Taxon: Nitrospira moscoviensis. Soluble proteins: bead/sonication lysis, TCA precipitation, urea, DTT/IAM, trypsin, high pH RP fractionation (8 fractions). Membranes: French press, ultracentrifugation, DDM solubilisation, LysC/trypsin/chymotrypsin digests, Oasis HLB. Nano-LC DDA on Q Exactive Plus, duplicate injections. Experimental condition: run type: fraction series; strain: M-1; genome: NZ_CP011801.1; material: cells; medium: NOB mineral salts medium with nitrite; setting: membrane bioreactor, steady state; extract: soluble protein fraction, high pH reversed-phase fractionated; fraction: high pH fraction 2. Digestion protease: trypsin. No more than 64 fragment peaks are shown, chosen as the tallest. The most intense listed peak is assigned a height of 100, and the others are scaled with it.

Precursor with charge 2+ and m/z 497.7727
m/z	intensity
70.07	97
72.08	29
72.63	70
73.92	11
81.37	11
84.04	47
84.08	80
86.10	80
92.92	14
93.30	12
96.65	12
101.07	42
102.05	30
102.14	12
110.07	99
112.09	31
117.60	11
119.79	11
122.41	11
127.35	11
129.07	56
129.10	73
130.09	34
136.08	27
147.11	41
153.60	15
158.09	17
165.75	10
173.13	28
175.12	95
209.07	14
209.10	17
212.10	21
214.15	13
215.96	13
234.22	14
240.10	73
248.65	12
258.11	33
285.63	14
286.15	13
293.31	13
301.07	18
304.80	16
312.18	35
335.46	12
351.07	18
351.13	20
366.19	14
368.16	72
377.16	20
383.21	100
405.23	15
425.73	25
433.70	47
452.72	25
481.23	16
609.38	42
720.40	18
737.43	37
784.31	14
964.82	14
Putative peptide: EQQLIAHR 0.99
PTMs: none
Elemental formula: C42H71N15O13
Mass error: -4.8 ppm
Matched intensity: 46%
Cleavages seen: 6 of 7
Neutral mass: 993.531 Da
Peaks accounted for: {"84.04": "imm(E-H2O)", "86.10": "imm(L/I)", "101.07": "imm(Q)", "102.05": "a1", "110.07": "imm(H)", "112.09": "imm(R-NH3)", "158.09": "y1-NH3", "175.12": "y1", "240.10": "b2-H2O", "248.65": "y4 2+", "258.11": "b2", "312.18": "y2", "366.19": "y3-NH3", "368.16": "b3-H2O", "383.21": "y3", "481.23": "b4-H2O", "609.38": "y5", "720.40": "y6-NH3", "737.43": "y6"}